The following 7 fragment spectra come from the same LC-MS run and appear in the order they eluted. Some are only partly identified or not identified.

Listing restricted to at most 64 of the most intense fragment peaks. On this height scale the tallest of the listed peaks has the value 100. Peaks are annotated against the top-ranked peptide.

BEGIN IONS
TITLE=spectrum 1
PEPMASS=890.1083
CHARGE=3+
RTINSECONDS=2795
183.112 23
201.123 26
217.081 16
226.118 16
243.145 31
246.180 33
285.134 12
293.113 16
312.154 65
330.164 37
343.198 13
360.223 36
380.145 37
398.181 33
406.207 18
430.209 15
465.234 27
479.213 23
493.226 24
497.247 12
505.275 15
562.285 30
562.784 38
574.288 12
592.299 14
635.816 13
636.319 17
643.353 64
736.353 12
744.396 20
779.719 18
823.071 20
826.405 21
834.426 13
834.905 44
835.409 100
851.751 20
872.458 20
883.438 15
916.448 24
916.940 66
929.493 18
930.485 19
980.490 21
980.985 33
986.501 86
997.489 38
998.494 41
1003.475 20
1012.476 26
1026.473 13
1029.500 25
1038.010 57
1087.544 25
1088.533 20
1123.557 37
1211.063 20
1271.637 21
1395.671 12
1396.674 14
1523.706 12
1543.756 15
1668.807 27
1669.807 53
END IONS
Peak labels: y(15) 2+ isotope at 835.409; y(9) at 986.501; b(3)-H2O at 312.154; y(5) at 643.353; y(15) isotope at 1669.807; y(15) 2+ at 834.905; b(8) isotope at 998.494; y(10) 2+ isotope at 562.784; b(8) at 997.489; SEY internal at 380.145; b(3) at 330.164; y(10) at 1123.557; y(3) at 360.223; PWN internal at 398.181; y(17) 2+ isotope at 980.985; y(2) at 246.180; NK internal at 243.145; y(10) 2+ at 562.285; y(15) at 1668.807; a(4) at 465.234; b(2) at 201.123; y(16) 2+ at 916.448; b(4) at 493.226; SEYV internal at 479.213; b(2)-H2O at 183.112; y(15)-NH3 2+ at 826.405; y(17) 2+ at 980.490; y(6) at 744.396; y(7) at 872.458; b(18)-NH3 2+ at 1003.475; NKY internal at 406.207; y(11) 2+ isotope at 636.319; EY internal at 293.113; SE internal at 217.081; YVNK internal at 505.275; precursor-NH3 3+ at 883.438; b(12) isotope at 1396.674; b(5) at 592.299; y(11) 2+ at 635.816; b(7) at 834.426; y(3)-NH3 at 343.198; FH internal at 285.134; b(5)-H2O at 574.288; PWNV internal at 497.247; b(12) at 1395.671
Proposed peptide: ISEYVNKYPTAEFHGGQTPWNVK picked at isotope +3 (confidence 70%); else ISEYVN(deam)KYPTAEFHGGQTPWNVK picked at isotope +2 (confidence 25%)
Deamidation and a 13C precursor both add about 1 Da.

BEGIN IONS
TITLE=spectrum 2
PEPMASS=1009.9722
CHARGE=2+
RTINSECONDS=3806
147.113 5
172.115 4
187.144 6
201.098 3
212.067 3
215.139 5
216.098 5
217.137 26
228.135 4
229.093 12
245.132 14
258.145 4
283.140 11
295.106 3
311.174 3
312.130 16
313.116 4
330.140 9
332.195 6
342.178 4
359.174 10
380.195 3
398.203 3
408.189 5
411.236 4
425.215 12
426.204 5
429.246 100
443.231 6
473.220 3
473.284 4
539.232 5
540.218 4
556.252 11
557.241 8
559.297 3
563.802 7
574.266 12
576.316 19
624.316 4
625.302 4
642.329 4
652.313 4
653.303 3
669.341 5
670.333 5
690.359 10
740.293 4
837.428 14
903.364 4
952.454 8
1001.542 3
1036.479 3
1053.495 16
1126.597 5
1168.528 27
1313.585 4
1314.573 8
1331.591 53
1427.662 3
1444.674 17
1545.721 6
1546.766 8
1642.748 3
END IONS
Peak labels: y(4) at 429.246; y(11) at 1331.591; y(10) at 1168.528; a(2) at 217.137; y(5) at 576.316; y(12) at 1444.674; y(9) at 1053.495; NNT-H2O internal at 312.130; y(7) at 837.428; b(2) at 245.132; NN internal at 229.093; b(5) at 574.266; b(5)-H2O at 556.252; PGQ internal at 283.140; b(3) at 359.174; y(6) at 690.359; NNT internal at 330.140; y(8) at 952.454; b(5)-NH3 at 557.241; y(11)-NH3 at 1314.573; TI-CO internal at 187.144; y(13) at 1545.721; y(3) at 332.195; TI internal at 215.139; b(6)-H2O at 669.341; NT internal at 216.098; y(1) at 147.113; LNN internal at 342.178; LN internal at 228.135; y(4)-H2O at 411.236; y(2)-NH3 at 258.145; y(11)-H2O at 1313.585; b(4) at 473.220; y(9)-NH3 at 1036.479; NN-CO internal at 201.098; y(14)-NH3 at 1642.748; y(12)-NH3 at 1427.662
Proposed peptide: MLNNTIYDTDFNFPGQK picked at isotope +1 (confidence 99%)

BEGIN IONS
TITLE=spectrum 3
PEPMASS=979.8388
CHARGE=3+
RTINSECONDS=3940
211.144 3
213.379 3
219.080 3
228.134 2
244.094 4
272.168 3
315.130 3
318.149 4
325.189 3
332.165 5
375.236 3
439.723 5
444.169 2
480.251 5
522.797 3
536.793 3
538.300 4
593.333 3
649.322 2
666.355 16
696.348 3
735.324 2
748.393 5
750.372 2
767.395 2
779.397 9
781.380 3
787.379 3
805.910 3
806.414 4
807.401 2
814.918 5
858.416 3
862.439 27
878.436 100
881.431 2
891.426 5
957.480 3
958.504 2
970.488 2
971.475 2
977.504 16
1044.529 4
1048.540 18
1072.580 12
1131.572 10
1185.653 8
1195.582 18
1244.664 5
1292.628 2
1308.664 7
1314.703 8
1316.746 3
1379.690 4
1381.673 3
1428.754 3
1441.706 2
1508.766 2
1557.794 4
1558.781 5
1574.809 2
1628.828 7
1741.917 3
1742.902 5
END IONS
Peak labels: y(7) at 878.436; b(7) at 862.439; y(9) at 1048.540; y(10) at 1195.582; y(5) at 666.355; y(8) at 977.504; b(9) at 1072.580; y(10)-CH4SO at 1131.572; b(13) 2+ at 779.397; b(11) at 1314.703; b(10) at 1185.653; y(11) at 1308.664; b(14) at 1628.828; AIM(ox) internal at 332.165; y(7) 2+ at 439.723; b(14) 2+ at 814.918; b(6) at 748.393; y(11)-CH4SO at 1244.664; y(14)-CH4SO at 1558.781; b(8) 2+ at 480.251; b(13) at 1557.794; M(ox)AV internal at 318.149; y(4) at 538.300; y(12) at 1379.690; b(14)-NH3 2+ at 806.414; EN internal at 244.094; NEA internal at 315.130; PI internal at 211.144; y(6) at 781.380; LNP internal at 325.189; b(10) 2+ at 593.333; b(15) at 1741.917; b(24) 2+ at 1381.673; b(12) at 1428.754; b(9) 2+ at 536.793; y(3) at 375.236; b(14)-H2O 2+ at 805.910; M(ox)A internal at 219.080; y(13) at 1508.766; LN internal at 228.134; y(5)-NH3 at 649.322; b(17)-H2O 2+ at 971.475; ENEA internal at 444.169
Proposed peptide: TFRETLNPILENEAIM(ox)AVPDQYSIR picked at isotope +1 (confidence 99%)

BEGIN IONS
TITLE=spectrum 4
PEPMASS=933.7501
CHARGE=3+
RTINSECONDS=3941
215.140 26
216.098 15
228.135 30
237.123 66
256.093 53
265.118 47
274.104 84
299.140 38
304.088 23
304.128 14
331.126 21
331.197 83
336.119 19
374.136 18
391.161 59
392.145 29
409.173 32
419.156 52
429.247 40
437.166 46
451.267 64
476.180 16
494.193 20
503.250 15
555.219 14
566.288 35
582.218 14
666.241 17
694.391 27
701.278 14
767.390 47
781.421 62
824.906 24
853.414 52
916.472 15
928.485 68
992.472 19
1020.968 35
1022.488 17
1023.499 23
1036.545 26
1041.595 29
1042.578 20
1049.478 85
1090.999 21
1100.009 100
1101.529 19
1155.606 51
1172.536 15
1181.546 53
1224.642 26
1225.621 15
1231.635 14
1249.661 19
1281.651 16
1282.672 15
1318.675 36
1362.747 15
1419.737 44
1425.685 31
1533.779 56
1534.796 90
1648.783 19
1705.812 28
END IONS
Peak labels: y(19) 2+ at 1100.009; y(12) isotope at 1534.796; y(18) 2+ at 1049.478; b(3) at 274.104; y(7) at 928.485; TY-CO internal at 237.123; y(3) at 451.267; y(6) at 781.421; y(12) at 1533.779; b(3)-H2O at 256.093; y(20) 2+ at 1181.546; y(14) 2+ at 853.414; b(4)-H2O at 419.156; y(9) at 1155.606; y(12) 2+ at 767.390; TY internal at 265.118; b(4) at 437.166; y(11) at 1419.737; y(10) at 1318.675; y(4) at 566.288; y(17) 2+ at 1020.968; a(4) at 409.173; NL internal at 228.135; y(14) at 1705.812; y(5) at 694.391; y(13) 2+ at 824.906; y(19)-H2O 2+ at 1090.999; N(deam)NT internal at 331.126; GDY internal at 336.119; y(16) 2+ at 992.472; y(13) at 1648.783; NT internal at 216.098; y(20)-H2O 2+ at 1172.536; b(5)-H2O at 582.218; b(6) at 701.278
Proposed peptide: GDTYYTGGDYGN(deam)NTYNLFSKDYLR picked at isotope +1 (confidence 85%); else GDTYYTGGDYGNN(deam)TYNLFSKDYLR picked at isotope +1 (confidence 5%)

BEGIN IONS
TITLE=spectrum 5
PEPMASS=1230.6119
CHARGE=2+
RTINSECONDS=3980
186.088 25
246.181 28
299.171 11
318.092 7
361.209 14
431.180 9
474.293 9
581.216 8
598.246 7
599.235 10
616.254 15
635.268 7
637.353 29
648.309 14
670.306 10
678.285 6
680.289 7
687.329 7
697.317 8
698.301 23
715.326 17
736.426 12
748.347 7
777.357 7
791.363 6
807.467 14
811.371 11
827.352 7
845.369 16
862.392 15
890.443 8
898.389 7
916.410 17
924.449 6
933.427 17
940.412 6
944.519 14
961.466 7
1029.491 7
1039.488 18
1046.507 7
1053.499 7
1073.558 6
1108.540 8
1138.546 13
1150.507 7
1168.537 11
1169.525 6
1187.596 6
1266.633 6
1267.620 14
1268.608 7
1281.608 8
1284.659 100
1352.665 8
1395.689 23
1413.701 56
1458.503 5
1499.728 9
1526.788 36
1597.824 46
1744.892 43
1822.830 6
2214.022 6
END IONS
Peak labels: y(11) at 1284.659; y(12) at 1413.701; y(14) at 1597.824; y(15) at 1744.892; y(13) at 1526.788; y(5) at 637.353; y(2) at 246.181; b(2) at 186.088; y(12)-H2O at 1395.689; b(7)-NH3 at 698.301; b(9)-NH3 at 916.410; b(9) at 933.427; b(7) at 715.326; b(8)-NH3 at 845.369; b(8) at 862.392; b(6) at 616.254; y(8) at 944.519; y(3) at 361.209; PNEHAV internal at 648.309; y(7) at 807.467; y(11)-NH3 at 1267.620; y(6) at 736.426; b(3) at 299.171; b(6)-NH3 at 599.235; y(4) at 474.293; LSDD internal at 431.180; b(7)-H2O at 697.317; a(7) at 687.329; b(6)-H2O at 598.246; b(10)-NH3 at 1029.491; SDD internal at 318.092; b(10) at 1046.507; y(10) at 1187.596; y(11)-H2O at 1266.633; b(20) at 2214.022; y(9) at 1073.558
Proposed peptide: ANLSDDVFAIEPNEHAVYLDVK picked at isotope +1 (confidence 99%)

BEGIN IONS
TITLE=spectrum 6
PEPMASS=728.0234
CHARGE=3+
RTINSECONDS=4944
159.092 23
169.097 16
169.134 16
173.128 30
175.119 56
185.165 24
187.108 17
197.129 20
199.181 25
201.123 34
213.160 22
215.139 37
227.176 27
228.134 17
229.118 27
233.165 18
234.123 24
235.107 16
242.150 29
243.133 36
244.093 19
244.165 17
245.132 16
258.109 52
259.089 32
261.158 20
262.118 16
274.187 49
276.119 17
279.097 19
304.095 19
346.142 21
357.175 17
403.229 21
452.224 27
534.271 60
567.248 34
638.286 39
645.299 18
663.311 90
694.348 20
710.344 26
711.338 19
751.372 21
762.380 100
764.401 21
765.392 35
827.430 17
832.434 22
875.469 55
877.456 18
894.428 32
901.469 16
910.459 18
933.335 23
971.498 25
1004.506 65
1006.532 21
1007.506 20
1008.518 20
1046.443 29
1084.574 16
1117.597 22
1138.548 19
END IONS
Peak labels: y(10)-NH3 2+ at 534.271; y(1) at 175.119; y(18)-NH3 2+ at 894.428; y(9) at 971.498; a(2) at 234.123; y(15) 2+ at 764.401; b(2) at 262.118; y(10) at 1084.574
Proposed peptide: NFDGGYAMAGLLGHGDAFVLR picked at isotope +1 (confidence 60%)

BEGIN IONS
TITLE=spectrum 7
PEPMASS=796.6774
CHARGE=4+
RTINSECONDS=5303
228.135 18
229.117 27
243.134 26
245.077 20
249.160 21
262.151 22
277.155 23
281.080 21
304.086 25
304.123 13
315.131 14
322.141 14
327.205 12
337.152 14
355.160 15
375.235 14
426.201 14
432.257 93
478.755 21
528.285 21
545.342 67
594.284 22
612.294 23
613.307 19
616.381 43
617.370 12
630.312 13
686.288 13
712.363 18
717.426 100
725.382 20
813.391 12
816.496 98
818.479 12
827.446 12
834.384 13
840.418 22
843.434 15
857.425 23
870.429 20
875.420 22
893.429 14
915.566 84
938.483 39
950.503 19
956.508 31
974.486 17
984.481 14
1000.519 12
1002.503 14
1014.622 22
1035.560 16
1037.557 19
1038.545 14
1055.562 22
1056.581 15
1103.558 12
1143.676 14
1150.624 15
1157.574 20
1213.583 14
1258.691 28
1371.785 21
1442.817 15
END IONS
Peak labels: y(7) at 717.426; y(8) at 816.496; y(4) at 432.257; y(9) at 915.566; y(5) at 545.342; y(6) at 616.381; b(10)-H2O at 938.483; b(10) at 956.508; y(12) at 1258.691; b(2) at 229.117; LE internal at 243.134; b(7)-H2O at 612.294; b(9) at 857.425; y(2) at 262.151; y(10) at 1014.622; b(11) at 1055.562; b(9)-NH3 at 840.418; y(13) at 1371.785; ED internal at 245.077; b(8)-H2O at 725.382; b(11)-H2O at 1037.557; IN internal at 228.135; b(4)-H2O at 355.160; y(14) at 1442.817; b(5)-H2O at 426.201; b(11)-NH3 at 1038.545; y(3) at 375.235; DAQ internal at 315.131; y(11) at 1143.676; b(7) at 630.312; VIN internal at 327.205
Proposed peptide: EVGSASVINVVLEEDAQALDEVVVTALGISR picked at isotope +1 (confidence 98%)

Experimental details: Species: Maribacter sp. MAR_2009_72. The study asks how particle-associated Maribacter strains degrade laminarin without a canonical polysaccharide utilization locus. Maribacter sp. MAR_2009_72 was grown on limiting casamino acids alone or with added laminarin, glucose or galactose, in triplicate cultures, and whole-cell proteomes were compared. Sample details: strain: MAR_2009_72 (DSM 29384); material: cells; medium: HaHa_100V with 0.3 g/L casamino acids; treatment: galactose; dose: 2 g/L; time: harvest at OD600 0.25. For digestion, trypsin was used. MS instrument: Q Exactive HF | fragmentation: HCD.